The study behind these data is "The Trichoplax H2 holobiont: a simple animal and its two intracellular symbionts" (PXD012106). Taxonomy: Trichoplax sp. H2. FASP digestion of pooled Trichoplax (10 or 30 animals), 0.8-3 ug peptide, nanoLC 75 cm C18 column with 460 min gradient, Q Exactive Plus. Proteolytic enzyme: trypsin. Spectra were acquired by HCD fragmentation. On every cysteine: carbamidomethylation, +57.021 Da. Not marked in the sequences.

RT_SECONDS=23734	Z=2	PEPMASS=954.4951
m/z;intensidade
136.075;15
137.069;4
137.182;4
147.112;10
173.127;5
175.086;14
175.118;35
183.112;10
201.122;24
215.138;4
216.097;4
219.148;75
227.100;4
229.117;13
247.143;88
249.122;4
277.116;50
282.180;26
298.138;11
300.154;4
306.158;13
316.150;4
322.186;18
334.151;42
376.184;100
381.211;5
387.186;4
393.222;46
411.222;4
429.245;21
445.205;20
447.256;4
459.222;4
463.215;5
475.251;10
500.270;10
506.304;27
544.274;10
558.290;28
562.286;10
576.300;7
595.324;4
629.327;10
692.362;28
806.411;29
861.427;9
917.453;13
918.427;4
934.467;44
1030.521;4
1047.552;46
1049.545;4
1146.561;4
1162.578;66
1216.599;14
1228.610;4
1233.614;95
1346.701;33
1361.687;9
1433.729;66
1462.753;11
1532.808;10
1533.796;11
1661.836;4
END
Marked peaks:
* 175.118 = y1 +R
* 322.186 = y2 +F
* 393.222 = y3 +A
* 506.304 = y4 +I
* 692.362 = y6 +GE
* 806.411 = y7 +N
* 934.467 = y8 +Q
* 1047.552 = y9 +L
* 1162.578 = y10 +D
* 1233.614 = y11 +A
* 1346.701 = y12 +L
* 1433.729 = y13 +S
* 1532.808 = y14 +V
* 1661.836 = y15 +E
* 247.143 = b2 +VF
* 376.184 = b3 +E
* 475.251 = b4 +V
* 562.286 = b5 +S
* 861.427 = b8 +LAD
* 459.222 = y8-NH3^2+
* 1030.521 = y9-NH3
* 544.274 = b5-H2O
* 219.148 = a2
* 447.256 = a4
* 173.127 = internal SL-CO
* 183.112 = internal SL-H2O
* 201.122 = internal SL
* 229.117 = internal EV
* 249.122 = internal FE-CO
* 277.116 = internal FE
* 298.138 = internal EVS-H2O
* 300.154 = internal LAD
* 316.150 = internal EVS
* 387.186 = internal SLAD
* 463.215 = internal FEVS
Interpretation: VFEVSLADLQNGEIAFR
Assignment confidence: 99%
Chemical formula: C86H134N22O27 | Calculated monoisotopic mass: 1906.9789 Da | Precursor error: -1.7 ppm | Cleavages seen: 14 of 16 | Source protein: Small ribosomal subunit protein eS1 (TRIADDRAFT_36460, B3S6Y0) | Protein positions: 65-81 | Precursor neutral mass: 1906.976 Da